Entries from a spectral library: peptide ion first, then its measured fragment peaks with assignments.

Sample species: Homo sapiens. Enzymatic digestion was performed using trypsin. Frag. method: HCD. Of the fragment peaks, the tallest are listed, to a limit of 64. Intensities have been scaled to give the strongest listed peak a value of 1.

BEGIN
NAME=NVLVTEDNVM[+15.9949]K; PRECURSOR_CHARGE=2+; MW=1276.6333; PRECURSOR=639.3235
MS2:
110.071 ... 0.03
127.087 ... 0.04
129.102 ... 0.11 <y1-H2O>
130.086 ... 0.03 <y1-NH3>
141.102 ... 0.06
147.113 ... 0.05 <y1>
169.097 ... 0.10
174.055 ... 0.04
175.118 ... 0.07
185.165 ... 0.13 <internal-VL-CO>
186.124 ... 1.00 <a2>
187.144 ... 0.03
201.124 ... 0.03 <internal-VT>
213.159 ... 0.10 <internal-VL>
214.119 ... 0.75 <b2>
234.146 ... 0.02
262.150 ... 0.07
268.166 ... 0.02
272.172 ... 0.08
294.149 ... 0.11 <y2>
299.208 ... 0.07 <a3>
302.369 ... 0.04
309.192 ... 0.03 <b3-H2O>
310.177 ... 0.03 <b3-NH3>
327.203 ... 0.54 <b3>
329.147 ... 0.03 <internal-DNV>
393.217 ... 0.04 <y3>
400.231 ... 0.03
401.232 ... 0.04
426.272 ... 0.05 <b4>
507.259 ... 0.07 <y4>
523.764 ... 0.04 <y9-H2O^2>
537.294 ... 0.05
538.291 ... 0.03
558.289 ... 0.03 <y5-CH4SO>
559.239 ... 0.03
573.263 ... 0.03
587.297 ... 0.03
595.292 ... 0.04
597.821 ... 0.04
606.824 ... 0.15
608.307 ... 0.03
621.306 ... 0.03
622.287 ... 0.08 <y5>
629.826 ... 0.09
630.323 ... 0.13 <precursor-H2O^2>
630.810 ... 0.05 <precursor-NH3^2>
658.304 ... 0.03
681.337 ... 0.03
684.355 ... 0.03
685.363 ... 0.03
687.338 ... 0.04
751.330 ... 0.08 <y6>
770.916 ... 0.02
771.406 ... 0.07
788.378 ... 0.17 <y7-CH4SO>
851.425 ... 0.03
852.376 ... 0.51 <y7>
887.446 ... 0.17 <y8-CH4SO>
933.440 ... 0.03 <y8-H2O>
951.447 ... 0.35 <y8>
1000.531 ... 0.20 <y9-CH4SO>
1001.549 ... 0.06
1064.529 ... 0.38 <y9>
END
Assignment confidence: 0.99